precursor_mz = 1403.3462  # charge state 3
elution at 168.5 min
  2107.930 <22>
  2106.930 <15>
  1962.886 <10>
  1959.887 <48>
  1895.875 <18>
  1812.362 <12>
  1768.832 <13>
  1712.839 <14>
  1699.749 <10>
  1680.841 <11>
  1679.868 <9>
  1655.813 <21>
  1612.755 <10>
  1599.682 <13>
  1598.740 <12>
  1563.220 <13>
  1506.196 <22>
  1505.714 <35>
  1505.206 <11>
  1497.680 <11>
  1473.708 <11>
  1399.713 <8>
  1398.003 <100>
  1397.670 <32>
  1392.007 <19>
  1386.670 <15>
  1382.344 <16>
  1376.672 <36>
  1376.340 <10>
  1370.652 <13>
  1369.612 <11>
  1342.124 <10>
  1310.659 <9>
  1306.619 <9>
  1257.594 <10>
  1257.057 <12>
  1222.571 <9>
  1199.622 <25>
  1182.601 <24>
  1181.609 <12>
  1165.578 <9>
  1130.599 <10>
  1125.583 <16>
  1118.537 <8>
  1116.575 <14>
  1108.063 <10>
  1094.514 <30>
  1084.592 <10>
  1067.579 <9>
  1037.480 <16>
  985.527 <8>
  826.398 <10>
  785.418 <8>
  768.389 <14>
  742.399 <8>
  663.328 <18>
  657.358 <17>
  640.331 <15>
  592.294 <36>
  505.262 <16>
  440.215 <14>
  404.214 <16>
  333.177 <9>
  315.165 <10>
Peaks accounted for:
333.18,y3+
404.21,y4+
505.26,y5+
592.29,y6+
663.33,y7+
826.40,y8+
1094.51,y11+
1222.57,y12+
1397.67,y25++
1181.61,b22++
315.17,y3-H2O+
440.22,b4-H2O+
Shortlist: {"QLTDKSQSLVDGAAQAVYNKFPYTTQMQGPNYASTAEGK": 0.90}
Molecular formula: C183H283N49O63S; Share of listed intensity explained: 20%; Backbone bonds with an ion: 10 of 38; Measured neutral mass: 4207.017 Da

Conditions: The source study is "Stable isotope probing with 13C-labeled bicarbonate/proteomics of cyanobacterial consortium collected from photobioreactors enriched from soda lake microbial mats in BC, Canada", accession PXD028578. Sample conditions: organism: cyanobacterial consortium (Candidatus Phormidium alkaliphilum with heterotrophic bacteria); material: cell pellet; treatment: 13C-bicarbonate (2% 13C); setting: stirred photobioreactor, 16:8 h light:dark. The enzyme used for digestion was trypsin. Fragmentation: HCD; instrument: Q Exactive.